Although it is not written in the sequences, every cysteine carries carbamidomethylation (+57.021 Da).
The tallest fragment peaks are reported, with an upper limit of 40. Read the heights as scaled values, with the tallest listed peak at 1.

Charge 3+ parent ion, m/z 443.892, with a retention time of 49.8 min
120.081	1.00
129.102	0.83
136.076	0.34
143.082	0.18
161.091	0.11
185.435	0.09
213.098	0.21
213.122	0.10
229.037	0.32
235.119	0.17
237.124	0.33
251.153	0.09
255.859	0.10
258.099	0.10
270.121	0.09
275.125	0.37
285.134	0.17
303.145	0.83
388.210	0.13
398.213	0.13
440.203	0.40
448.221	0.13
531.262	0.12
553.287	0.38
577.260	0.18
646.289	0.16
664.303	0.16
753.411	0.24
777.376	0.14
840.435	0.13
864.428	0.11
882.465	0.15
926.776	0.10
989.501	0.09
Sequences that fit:
1. KTSMESLIHHF [99%]
Formula: C59H92N16O17S | Monoisotopic mass: 1328.6547 Da | Matched intensity: 55% | Bond coverage: 6 of 10 | Protein: NADH dehydrogenase [ubiquinone] iron-sulfur protein 2, mitochondrial (NDUFS2, O75306) | Protein positions: 372-382 | Species: Homo sapiens | Neutral mass: 1328.654 Da
Marked peaks: 120.081 = immonium F, 303.145 = y(2), 440.203 = y(3), 553.287 = y(4), 275.125 = internal HH, 753.411 = y(6), 577.260 = b(5), 285.134 = y(2)-18, 664.303 = b(6), 646.289 = b(6)-18, 777.376 = b(7), 448.221 = b(4), 388.210 = internal IHH, 864.428 = y(7)-18, 213.122 = b(2)-17

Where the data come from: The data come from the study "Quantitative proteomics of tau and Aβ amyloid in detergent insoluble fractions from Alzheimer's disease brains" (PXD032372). organism=Homo sapiens. Experimental condition: material: frontal cortex; clinical group: Alzheimer's disease. The digestion used Lys-N. Precursors were fragmented using HCD; instrument: Orbitrap Eclipse.